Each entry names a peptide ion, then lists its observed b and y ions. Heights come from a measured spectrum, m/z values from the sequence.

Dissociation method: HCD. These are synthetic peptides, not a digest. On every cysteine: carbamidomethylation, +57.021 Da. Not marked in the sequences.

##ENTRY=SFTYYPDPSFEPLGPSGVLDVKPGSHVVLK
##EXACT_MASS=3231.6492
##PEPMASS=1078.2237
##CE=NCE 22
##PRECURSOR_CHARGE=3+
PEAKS
235.11 47 <b(2)>
336.16 146 <b(3)>
359.27 11 <y(3)>
499.22 248 <b(4)>
532.33 23 <y(10) 2+>
646.39 13 <y(12) 2+>
662.28 379 <b(5)>
759.33 23 <b(6)>
816.48 16 <y(16) 2+>
836.50 71 <y(8)>
844.99 33 <y(17) 2+>
874.36 44 <b(7)>
950.06 131 <y(19) 2+>
964.59 11 <y(9)>
1014.58 45 <y(20) 2+>
1058.45 19 <b(9)>
1063.66 44 <y(10)>
1088.11 18 <y(21) 2+>
1131.63 15 <y(22) 2+>
1180.15 286 <y(23) 2+>
1237.67 45 <y(24) 2+>
1286.19 1000 <y(25) 2+>
$$$$

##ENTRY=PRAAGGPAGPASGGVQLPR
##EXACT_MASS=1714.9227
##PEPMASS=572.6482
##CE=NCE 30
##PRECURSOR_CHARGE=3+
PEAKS
175.12 128 <y(1)>
257.16 83 <y(4) 2+>
272.17 173 <y(2)>
304.17 127 <b(7) 2+>
339.69 102 <b(8) 2+>
368.20 260 <b(9) 2+>
385.26 69 <y(3)>
416.72 204 <b(10) 2+>
452.24 128 <b(11) 2+>
491.28 367 <y(10) 2+>
495.76 75 <b(12) 2+>
510.28 235 <b(6)>
513.31 236 <y(4)>
519.79 113 <y(11) 2+>
552.78 64 <b(14) 2+>
612.38 64 <y(5)>
669.40 208 <y(6)>
678.37 356 <b(8)>
726.43 561 <y(7)>
735.39 1000 <b(9)>
813.46 736 <y(8)>
884.49 177 <y(9)>
903.48 62 <b(11)>
981.55 207 <y(10)>
1104.55 54 <b(14)>
$$$$

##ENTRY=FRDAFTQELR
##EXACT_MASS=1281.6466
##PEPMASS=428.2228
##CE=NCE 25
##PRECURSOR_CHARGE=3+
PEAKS
175.12 181 <y(1)>
210.11 19 <b(3) 2+>
245.62 33 <b(4) 2+>
273.16 58 <y(4) 2+>
288.20 427 <y(2)>
304.18 30 <b(2)>
319.16 35 <b(5) 2+>
323.68 140 <y(5) 2+>
369.68 153 <b(6) 2+>
397.21 5 <y(6) 2+>
417.25 904 <y(3)>
419.20 119 <b(3)>
433.71 10 <b(7) 2+>
490.24 605 <b(4)>
490.25 605 <y(8) 2+>
498.23 8 <b(8) 2+>
545.30 1000 <y(4)>
568.30 4 <y(9) 2+>
637.31 965 <b(5)>
646.35 467 <y(5)>
738.36 159 <b(6)>
793.42 12 <y(6)>
866.42 40 <b(7)>
995.46 5 <b(8)>
$$$$

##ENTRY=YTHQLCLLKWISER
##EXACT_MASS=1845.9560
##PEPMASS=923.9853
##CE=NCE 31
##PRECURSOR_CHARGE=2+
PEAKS
175.12 210 <y(1)>
304.16 29 <y(2)>
391.19 238 <y(3)>
402.18 335 <b(3)>
504.28 148 <y(4)>
530.24 415 <b(4)>
643.32 204 <b(5)>
690.36 365 <y(5)>
723.40 153 <y(11) 2+>
791.93 1000 <y(12) 2+>
803.35 98 <b(6)>
818.45 269 <y(6)>
842.45 208 <y(13) 2+>
916.43 170 <b(7)>
931.54 238 <y(7)>
1029.52 150 <b(8)>
1044.62 186 <y(8)>
1157.61 45 <b(9)>
1204.65 575 <y(9)>
1317.73 579 <y(10)>
1343.69 37 <b(10)>
1445.79 386 <y(11)>
1456.78 58 <b(11)>
1582.85 39 <y(12)>
1672.85 30 <b(13)>
$$$$

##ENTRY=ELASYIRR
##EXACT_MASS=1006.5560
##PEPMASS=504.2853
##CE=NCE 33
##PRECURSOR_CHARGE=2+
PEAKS
175.12 1000 <y(1)>
243.13 243 <b(2)>
331.22 43 <y(2)>
347.70 42 <y(5) 2+>
383.22 93 <y(6) 2+>
439.76 423 <y(7) 2+>
607.37 64 <y(4)>
694.40 104 <y(5)>
765.44 106 <y(6)>
833.45 108 <b(7)>
$$$$

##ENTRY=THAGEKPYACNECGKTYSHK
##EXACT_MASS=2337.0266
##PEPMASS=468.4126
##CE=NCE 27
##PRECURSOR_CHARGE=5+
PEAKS
147.11 104 <y(1)>
186.11 28 <y(3) 2+>
239.11 563 <b(2)>
274.15 28 <y(7) 3+>
284.17 89 <y(2)>
310.15 220 <b(3)>
312.66 36 <b(6) 2+>
318.16 65 <y(5) 2+>
327.49 61 <y(8) 3+>
361.19 59 <b(7) 2+>
367.17 59 <b(4)>
371.20 164 <y(3)>
410.72 463 <y(7) 2+>
442.72 548 <b(8) 2+>
478.24 740 <b(9) 2+>
490.73 1000 <y(8) 2+>
496.22 237 <b(5)>
534.27 103 <y(4)>
555.26 283 <y(9) 2+>
558.25 402 <b(10) 2+>
612.28 295 <y(10) 2+>
615.27 232 <b(11) 2+>
624.31 137 <b(6)>
635.31 251 <y(5)>
676.97 54 <y(17) 3+>
679.79 146 <b(12) 2+>
692.29 95 <y(11) 2+>
820.43 47 <y(7)>
852.37 37 <b(15) 2+>
$$$$

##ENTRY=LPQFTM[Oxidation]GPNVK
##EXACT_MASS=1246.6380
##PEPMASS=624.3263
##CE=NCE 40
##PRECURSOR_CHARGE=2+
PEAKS
147.11 1000 <y(1)>
211.14 567 <b(2)>
246.18 284 <y(2)>
331.17 48 <y(6) 2+>
339.20 193 <b(3)>
360.22 51 <y(3)>
457.28 499 <y(4)>
486.27 78 <b(4)>
514.30 914 <y(5)>
519.26 58 <y(9) 2+>
567.78 218 <y(10) 2+>
587.32 81 <b(5)>
661.33 243 <y(6)>
762.38 440 <y(7)>
791.38 68 <b(7)>
909.45 567 <y(8)>
1002.47 80 <b(9)>
1037.51 194 <y(9)>
$$$$

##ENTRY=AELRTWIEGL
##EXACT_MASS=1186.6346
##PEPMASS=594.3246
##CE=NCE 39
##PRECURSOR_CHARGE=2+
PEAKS
132.10 1000 <y(1)>
189.12 826 <y(2)>
201.09 202 <b(2)>
314.17 28 <b(3)>
318.17 42 <y(3)>
379.20 28 <b(6) 2+>
470.27 279 <b(4)>
571.32 277 <b(5)>
757.40 920 <b(6)>
870.48 481 <b(7)>
874.48 88 <y(7)>
987.56 159 <y(8)>
999.53 491 <b(8)>
1056.55 182 <b(9)>
1116.60 18 <y(9)>
$$$$

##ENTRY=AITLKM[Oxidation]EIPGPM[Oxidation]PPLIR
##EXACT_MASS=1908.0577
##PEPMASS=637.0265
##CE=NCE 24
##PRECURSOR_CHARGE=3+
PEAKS
175.12 26 <y(1)>
185.13 67 <b(2)>
286.18 15 <b(3)>
298.20 31 <y(5) 2+>
399.26 6 <b(4)>
402.22 33 <b(7) 2+>
420.24 135 <y(7) 2+>
448.75 9 <y(8) 2+>
458.76 34 <b(8) 2+>
497.28 1000 <y(9) 2+>
507.29 17 <b(9) 2+>
535.80 8 <b(10) 2+>
553.82 17 <y(10) 2+>
584.33 20 <b(11) 2+>
595.39 141 <y(5)>
618.34 23 <y(11) 2+>
657.84 15 <b(12) 2+>
674.39 16 <b(6)>
691.86 7 <y(12) 2+>
706.37 9 <b(13) 2+>
742.43 14 <y(6)>
755.91 23 <y(13) 2+>
803.43 139 <b(7)>
811.44 9 <b(15) 2+>
812.45 16 <y(14) 2+>
839.48 44 <y(7)>
862.98 115 <y(15) 2+>
896.50 55 <y(8)>
916.52 307 <b(8)>
993.55 202 <y(9)>
1070.59 48 <b(10)>
$$$$